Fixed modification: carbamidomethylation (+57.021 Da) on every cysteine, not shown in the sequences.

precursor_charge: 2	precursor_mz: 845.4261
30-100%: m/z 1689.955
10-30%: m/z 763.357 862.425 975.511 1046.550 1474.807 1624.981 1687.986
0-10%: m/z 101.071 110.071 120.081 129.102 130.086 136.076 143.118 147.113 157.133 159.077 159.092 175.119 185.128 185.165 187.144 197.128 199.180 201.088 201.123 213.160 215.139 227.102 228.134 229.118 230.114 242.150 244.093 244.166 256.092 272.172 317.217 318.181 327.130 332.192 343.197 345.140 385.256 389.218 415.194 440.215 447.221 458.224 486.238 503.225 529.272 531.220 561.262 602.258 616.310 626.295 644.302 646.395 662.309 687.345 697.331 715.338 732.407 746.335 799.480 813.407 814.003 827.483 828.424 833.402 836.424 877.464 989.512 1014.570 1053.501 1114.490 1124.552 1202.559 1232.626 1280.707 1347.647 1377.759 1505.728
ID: LAGTDWALVTTNDGQK [near certain, 99%]
PTMs: none; Molecular formula: C73H116N20O26; Calculated mass: 1688.8370 Da; Error: +0.4 ppm; Cleavages seen: 13 of 15; Order not fixed by the main ion series: L1-A2, G14-Q15
Peak assignments: Q immonium at 101.071; y1-H2O at 129.102; y1-NH3 at 130.086; y1 at 147.113; a2 at 157.133; W immonium at 159.092; b2 at 185.128; int(AGT) at 230.114; b3 at 242.150; y3 at 332.192; b4 at 343.197; int(AGTD) at 345.140; b5-H2O at 440.215; y4 at 447.221; b5 at 458.224; int(DWAL) at 486.238; y5 at 561.262; a6 at 616.310; b6-H2O at 626.295; b6 at 644.302; y6 at 662.309; a7 at 687.345; b7-H2O at 697.331; b7 at 715.338; y7-NH3 at 746.335; y7 at 763.357; b8 at 828.424; precursor-H2O 2+ at 836.424; y8 at 862.425; y9 at 975.511; y10 at 1046.550; y11 at 1232.626; y12 at 1347.647; y14 at 1505.728

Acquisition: Taxonomy: Nicotiana benthamiana. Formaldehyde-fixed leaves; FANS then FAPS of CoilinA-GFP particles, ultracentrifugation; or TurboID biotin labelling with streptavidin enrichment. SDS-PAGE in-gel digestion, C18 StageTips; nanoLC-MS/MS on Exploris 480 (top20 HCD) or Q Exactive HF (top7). Recorded for this sample: material: leaf nuclear fractions and isolated Cajal bodies; extract: fluorescence-activated sorted nuclei and particles, crosslink reversed; method: label-free, Orbitrap Exploris 480, top20 HCD; pooled peak list. The protease here was trypsin. Peaks come from MaxQuant's processed lists, in which most multiply charged fragments are given as 1+.